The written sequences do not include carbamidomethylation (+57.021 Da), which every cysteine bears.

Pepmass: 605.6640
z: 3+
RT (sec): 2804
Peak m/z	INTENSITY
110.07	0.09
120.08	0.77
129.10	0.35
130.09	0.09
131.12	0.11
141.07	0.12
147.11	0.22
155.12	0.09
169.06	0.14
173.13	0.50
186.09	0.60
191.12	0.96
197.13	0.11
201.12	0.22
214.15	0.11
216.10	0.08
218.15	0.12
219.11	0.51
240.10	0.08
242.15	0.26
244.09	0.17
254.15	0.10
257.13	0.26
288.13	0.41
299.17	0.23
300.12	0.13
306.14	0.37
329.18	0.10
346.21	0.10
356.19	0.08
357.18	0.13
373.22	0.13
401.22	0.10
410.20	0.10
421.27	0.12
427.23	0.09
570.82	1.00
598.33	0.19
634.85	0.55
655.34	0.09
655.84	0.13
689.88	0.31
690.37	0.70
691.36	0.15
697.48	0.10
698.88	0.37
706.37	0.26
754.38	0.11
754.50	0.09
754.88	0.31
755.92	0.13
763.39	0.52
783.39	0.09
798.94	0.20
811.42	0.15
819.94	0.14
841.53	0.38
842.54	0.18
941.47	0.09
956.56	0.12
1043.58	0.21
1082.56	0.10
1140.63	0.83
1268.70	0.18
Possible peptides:
1. AFSIQGAPSDSGPLRIAK: 99%
Modified residues: none
Chemical formula: C80H131N23O25
Precursor error: +0.8 ppm
Intensity explained: 68%
Backbone bonds with an ion: 10 of 17
Observed mass: 1813.970 Da
Ion assignments: 147.11 -> y1 +K | 218.15 -> y2 +A | 841.53 -> y8 | 421.27 -> y8 2+ | 956.56 -> y9 +D | 1043.58 -> y10 +S | 1140.63 -> y11 +P | 570.82 -> y11 2+ | 1268.70 -> y13 +GA | 634.85 -> y13 2+ | 698.88 -> y14 2+ +Q | 798.94 -> y16 2+ +SI | 219.11 -> b2 +AF | 306.14 -> b3 +S | 129.10 -> y1-H2O | 130.09 -> y1-NH3 | 201.12 -> y2-NH3 | 689.88 -> y14-H2O 2+ | 690.37 -> y14-NH3 2+ | 288.13 -> b3-H2O | 401.22 -> b4-H2O | 191.12 -> a2 | 186.09 -> internal QG | 214.15 -> internal IQ-CO | 242.15 -> internal IQ | 257.13 -> internal QGA | 299.17 -> internal IQG | 300.12 -> internal PSD | 329.18 -> internal SIQ | 120.08 -> imm(F)

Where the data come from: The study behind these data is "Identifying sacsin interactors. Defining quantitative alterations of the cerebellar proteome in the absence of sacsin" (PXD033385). The study's record names Homo sapiens and Mus musculus. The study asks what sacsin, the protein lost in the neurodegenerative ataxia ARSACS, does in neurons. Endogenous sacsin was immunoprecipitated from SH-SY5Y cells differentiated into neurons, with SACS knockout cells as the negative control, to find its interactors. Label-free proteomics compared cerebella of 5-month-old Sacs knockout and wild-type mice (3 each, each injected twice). Sample details: strain: C57BL/6; material: cerebellum; genotype: wild type; extract: whole tissue lysate (8 M urea); method: Orbitrap Exploris 480. The peptides come from proteins digested with trypsin. The fragments were produced by HCD.